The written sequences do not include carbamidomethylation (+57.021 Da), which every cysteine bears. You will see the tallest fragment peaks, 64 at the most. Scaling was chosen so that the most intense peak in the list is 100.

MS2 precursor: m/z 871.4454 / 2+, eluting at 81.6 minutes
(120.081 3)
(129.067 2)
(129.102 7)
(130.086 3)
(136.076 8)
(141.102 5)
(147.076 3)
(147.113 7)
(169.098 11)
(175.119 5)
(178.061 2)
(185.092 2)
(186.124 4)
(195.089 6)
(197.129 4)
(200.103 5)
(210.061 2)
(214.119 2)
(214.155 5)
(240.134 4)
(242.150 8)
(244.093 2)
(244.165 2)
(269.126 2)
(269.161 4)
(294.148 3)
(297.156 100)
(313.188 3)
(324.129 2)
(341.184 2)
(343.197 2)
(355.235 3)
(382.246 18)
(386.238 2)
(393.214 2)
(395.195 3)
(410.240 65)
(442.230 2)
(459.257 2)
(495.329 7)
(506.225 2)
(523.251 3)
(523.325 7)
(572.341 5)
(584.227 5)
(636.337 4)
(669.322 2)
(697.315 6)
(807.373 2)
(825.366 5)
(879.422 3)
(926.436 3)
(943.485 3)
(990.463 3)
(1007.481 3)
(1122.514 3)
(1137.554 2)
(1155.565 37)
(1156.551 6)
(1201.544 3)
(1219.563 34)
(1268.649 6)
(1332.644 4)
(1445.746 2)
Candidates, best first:
  PAQIIPDQGGEIQTM[Oxidation]K (confidence 99%)
Mods: oxidation on M15 | Monoisotopic mass: 1740.8716 Da | Mass error: +2.6 ppm | Explained intensity: 82% | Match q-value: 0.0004 | Protein match: WD_REPEATS_REGION domain-containing protein (pwp-1, Q9NAQ2) | Location: 281-296 | Neutral mass: 1740.876 Da | Order not fixed by the main ion series: P1-A2, G9-E11
Marked peaks:
- y1-H2O, 129.102
- y1-NH3, 130.086
- a2, 141.102
- y1, 147.113
- b2, 169.098
- int. AQ, 200.103
- int. QI-CO, 214.155
- int. QI, 242.150
- int. DQ, 244.093
- a3, 269.161
- y2, 294.148
- b3, 297.156
- int. AQI, 313.188
- int. IQT, 343.197
- int. QII, 355.235
- a4, 382.246
- b4-NH3, 393.214
- y3, 395.195
- b4, 410.240
- y4-CH4SO, 459.257
- a5, 495.329
- y4-NH3, 506.225
- y4, 523.251
- b5, 523.325
- y5-CH4SO, 572.341
- int. PDQGGE, 584.227
- y5, 636.337
- y8, 879.422
- y9-CH4SO, 943.485
- y9-NH3, 990.463
- y9, 1007.481
- y10, 1122.514
- y11-CH4SO, 1155.565
- y11-H2O, 1201.544
- y11, 1219.563
- y12-CH4SO, 1268.649
- y12, 1332.644
- y13, 1445.746

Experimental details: Species listed for the study: Caenorhabditis elegans and Homo sapiens. Enzyme used for proteolysis: trypsin. Fragmentation: HCD; instrument: Q Exactive HF.